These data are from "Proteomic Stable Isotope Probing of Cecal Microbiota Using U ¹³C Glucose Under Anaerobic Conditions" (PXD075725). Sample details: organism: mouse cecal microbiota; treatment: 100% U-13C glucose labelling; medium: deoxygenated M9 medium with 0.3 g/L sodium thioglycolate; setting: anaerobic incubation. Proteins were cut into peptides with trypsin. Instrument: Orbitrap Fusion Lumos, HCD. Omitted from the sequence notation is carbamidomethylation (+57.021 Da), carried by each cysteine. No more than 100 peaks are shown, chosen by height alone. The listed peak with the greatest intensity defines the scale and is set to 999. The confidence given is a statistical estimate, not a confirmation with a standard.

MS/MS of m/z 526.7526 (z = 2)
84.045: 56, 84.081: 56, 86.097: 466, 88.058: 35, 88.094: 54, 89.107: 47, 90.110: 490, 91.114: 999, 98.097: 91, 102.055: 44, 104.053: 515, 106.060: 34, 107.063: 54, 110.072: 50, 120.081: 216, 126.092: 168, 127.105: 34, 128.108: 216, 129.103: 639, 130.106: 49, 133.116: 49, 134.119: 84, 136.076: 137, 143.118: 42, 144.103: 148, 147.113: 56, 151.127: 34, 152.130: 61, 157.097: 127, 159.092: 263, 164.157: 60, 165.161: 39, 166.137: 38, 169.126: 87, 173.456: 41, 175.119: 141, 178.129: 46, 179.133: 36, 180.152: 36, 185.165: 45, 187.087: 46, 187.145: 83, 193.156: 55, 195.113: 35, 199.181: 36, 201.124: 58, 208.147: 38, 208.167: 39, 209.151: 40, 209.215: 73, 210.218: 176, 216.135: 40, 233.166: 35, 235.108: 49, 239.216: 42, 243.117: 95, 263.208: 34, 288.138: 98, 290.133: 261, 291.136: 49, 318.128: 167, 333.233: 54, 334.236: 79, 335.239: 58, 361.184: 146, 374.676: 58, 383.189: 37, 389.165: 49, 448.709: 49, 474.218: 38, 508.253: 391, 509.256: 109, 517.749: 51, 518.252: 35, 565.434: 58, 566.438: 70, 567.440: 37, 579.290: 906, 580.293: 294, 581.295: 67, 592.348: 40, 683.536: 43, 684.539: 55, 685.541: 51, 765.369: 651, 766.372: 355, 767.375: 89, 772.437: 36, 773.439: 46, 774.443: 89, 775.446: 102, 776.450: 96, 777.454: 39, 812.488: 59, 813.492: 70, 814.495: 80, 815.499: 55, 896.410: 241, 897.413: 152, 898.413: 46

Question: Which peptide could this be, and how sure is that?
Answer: GVMWAFGER
Estimated confidence: firm

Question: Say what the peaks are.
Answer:
84.045: imm(E-H2O)
102.055: imm(E)
104.053: imm(M)
120.081: imm(F)
129.103: a2
130.106: a2+i
157.097: b2
159.092: imm(W)
175.119: y1
288.138: b3
290.133: int. MW-CO
291.136: int. MW-CO+i
318.128: int. MW
361.184: y3
374.676: y6-NH3²⁺
383.189: y6²⁺
389.165: int. MWA
448.709: y7²⁺
474.218: b4
508.253: y4
509.256: y4+i
517.749: parent-H2O²⁺
518.252: parent-H2O²⁺+i
579.290: y5
580.293: y5+i
581.295: y5+2i
765.369: y6
766.372: y6+i
767.375: y6+2i
896.410: y7
897.413: y7+i
898.413: y7+2i

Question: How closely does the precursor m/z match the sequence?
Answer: -0.3 ppm, based on a calculated m/z of 526.7527.